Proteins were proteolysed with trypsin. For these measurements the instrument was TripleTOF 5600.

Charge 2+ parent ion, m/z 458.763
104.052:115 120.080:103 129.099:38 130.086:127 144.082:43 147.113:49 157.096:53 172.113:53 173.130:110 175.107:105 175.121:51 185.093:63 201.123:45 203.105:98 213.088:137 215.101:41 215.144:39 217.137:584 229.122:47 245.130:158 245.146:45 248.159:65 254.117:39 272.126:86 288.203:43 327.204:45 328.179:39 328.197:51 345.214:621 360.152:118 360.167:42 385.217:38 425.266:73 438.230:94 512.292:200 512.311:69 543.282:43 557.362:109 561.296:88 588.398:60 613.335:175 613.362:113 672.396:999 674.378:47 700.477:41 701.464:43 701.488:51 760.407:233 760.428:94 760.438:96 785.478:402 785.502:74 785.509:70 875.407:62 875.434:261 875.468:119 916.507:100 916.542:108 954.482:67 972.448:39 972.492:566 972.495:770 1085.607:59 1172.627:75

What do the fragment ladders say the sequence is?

A neutral mass of 915.511 Da follows from the precursor at m/z 458.763 with charge 2+.

y series, C-terminal residue first, counted from water plus a proton (19.018):
y1 147.113: +128.095 = K
y2 248.159: +101.046 = T
y3 345.214: +97.055 = P
y5 557.362: +212.148 = a gap that may be L/I + V (this step gives no order)
y6 672.396: +115.034 = D
y7 785.478: +113.082 = L/I
End of the y ladder to MH+: 131.04 = M

b series | from N-terminus | start H+ (1.007):
b2 245.130: +244.123 = a gap that may be F + P, or L/I + M (this step gives no order)
b3 360.152: +115.022 = D

The steps fix MLD(212.148 Da)PTK, where a mass stands for residues that they leave open. Each L may be isoleucine.

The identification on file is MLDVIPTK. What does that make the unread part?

212.148 Da is VI, whose residues add up to 212.152.
The peptide's calculated mass is 915.510 Da.

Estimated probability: 0.99
Labelled peaks:
104.05,M immonium
130.09,y1-NH3+
147.11,y1+
217.14,a2+
245.13,b2+
248.16,y2+
327.20,y3-H2O+
345.21,y3+
360.15,b3+
557.36,y5+
672.40,y6+
785.48,y7+